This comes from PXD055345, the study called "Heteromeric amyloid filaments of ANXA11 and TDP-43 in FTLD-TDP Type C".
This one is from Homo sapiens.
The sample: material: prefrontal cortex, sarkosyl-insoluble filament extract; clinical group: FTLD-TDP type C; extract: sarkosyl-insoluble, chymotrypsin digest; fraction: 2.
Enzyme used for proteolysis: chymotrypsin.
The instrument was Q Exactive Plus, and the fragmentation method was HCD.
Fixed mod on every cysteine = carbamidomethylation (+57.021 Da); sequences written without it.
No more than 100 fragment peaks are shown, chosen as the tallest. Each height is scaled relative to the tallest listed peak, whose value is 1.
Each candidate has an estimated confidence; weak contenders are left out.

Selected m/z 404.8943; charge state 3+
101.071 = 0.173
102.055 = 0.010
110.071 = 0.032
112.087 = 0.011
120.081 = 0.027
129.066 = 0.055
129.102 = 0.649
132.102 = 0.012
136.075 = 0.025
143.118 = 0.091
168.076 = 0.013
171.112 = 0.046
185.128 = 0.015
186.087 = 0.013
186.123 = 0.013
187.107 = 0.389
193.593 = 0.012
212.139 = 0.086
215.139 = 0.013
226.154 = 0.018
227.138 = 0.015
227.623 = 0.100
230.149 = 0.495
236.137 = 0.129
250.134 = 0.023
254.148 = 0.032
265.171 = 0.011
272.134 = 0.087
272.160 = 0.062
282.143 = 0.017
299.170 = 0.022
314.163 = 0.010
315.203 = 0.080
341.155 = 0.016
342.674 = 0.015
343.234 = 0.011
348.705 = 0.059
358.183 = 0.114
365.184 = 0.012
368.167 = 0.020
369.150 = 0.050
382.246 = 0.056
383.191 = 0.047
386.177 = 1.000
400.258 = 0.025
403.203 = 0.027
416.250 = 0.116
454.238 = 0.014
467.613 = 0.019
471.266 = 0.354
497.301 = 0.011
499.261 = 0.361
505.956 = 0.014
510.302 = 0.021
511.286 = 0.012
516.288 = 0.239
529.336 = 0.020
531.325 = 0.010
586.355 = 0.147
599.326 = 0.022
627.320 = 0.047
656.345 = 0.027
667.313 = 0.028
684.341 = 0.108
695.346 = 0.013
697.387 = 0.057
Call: RDNIQGITKPA [almost certain]
Mass error: -1.0 ppm
Backbone bonds with an ion: 8 of 10
Source protein: Histone H4 (H4C1, P62805)
Taxon: Homo sapiens
Observed mass: 1211.661 Da
Termini: one end was not made by the enzyme
Order not fixed by the main ion series: R1-D2, P10-A11
Peak identities:
101.071 → Q immonium
112.087 → R-NH3 immonium
143.118 → internal GI-CO
171.112 → internal GI
186.087 → internal QG
187.107 → y2
193.593 → b3^2
212.139 → internal TK-H2O
215.139 → internal IT
226.154 → internal KP
230.149 → internal TK
250.134 → b4^2
254.148 → internal GIT-H2O
265.171 → y5^2
272.134 → b2
272.160 → internal GIT
299.170 → internal IQG
314.163 → b5^2
315.203 → y3
342.674 → b6^2
343.234 → internal ITK
348.705 → y7-H2O^2
358.183 → a3
368.167 → b3-H2O
369.150 → b3-NH3
386.177 → b3
416.250 → y4
471.266 → a4
499.261 → b4
529.336 → y5
586.355 → y6
599.326 → a5
627.320 → b5
656.345 → a6
667.313 → b6-NH3
684.341 → b6
697.387 → y7-NH3